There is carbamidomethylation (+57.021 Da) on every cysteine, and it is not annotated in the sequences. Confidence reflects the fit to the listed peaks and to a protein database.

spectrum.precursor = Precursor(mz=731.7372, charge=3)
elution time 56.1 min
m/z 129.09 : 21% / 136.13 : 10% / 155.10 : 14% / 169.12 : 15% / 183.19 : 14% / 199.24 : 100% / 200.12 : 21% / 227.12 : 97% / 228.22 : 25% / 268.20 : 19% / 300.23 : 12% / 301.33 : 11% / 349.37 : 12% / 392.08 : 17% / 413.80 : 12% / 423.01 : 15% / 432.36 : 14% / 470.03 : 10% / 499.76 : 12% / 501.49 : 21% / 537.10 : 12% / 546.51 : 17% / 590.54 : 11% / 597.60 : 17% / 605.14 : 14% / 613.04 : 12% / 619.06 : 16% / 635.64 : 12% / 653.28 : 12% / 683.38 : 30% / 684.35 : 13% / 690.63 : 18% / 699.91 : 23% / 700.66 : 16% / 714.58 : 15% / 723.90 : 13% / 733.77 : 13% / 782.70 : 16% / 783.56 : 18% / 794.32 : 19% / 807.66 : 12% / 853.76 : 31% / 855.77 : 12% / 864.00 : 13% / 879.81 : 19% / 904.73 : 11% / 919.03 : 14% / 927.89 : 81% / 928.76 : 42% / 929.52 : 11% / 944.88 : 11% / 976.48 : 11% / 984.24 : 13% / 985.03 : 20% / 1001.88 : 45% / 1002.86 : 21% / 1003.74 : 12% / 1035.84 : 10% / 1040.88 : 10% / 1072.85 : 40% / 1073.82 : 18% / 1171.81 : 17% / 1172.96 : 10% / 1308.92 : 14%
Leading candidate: ILIPGIYDHVAPLTEEERK
Probability correct: 0.99
Close rivals: none in contention
Chemical formula: C100H161N25O30 | Calculated monoisotopic mass: 2192.1841 Da | Error: +2.6 ppm | Explained intensity: 48% | Neutral mass: 2192.190 Da
Peaks accounted for:
432.36,y3
690.63,y5
904.73,y7
1001.88,y8
501.49,y8^2+
1072.85,y9
537.10,y9^2+
1171.81,y10
1308.92,y11
794.32,y13^2+
927.89,y16^2+
619.06,y16^3+
984.24,y17^2+
1040.88,y18^2+
227.12,b2
683.38,b18^3+
199.24,a2
136.13,immonium Y
1002.86,y8 iso1
1073.82,y9 iso1
1172.96,y10 iso1

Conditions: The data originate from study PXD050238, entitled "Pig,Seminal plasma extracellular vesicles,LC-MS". In terms of species, the sample is from Sus scrofa domesticus. Experimental condition: strain: Yorkshire; material: seminal plasma extracellular vesicles; extract: ultracentrifugation-isolated vesicles, urea lysis, FASP trypsin digest. Proteolysis was carried out with trypsin. Fragmentation by HCD; spectra measured on Orbitrap Fusion. Fragments were measured at unit resolution, so match them within 0.5 m/z.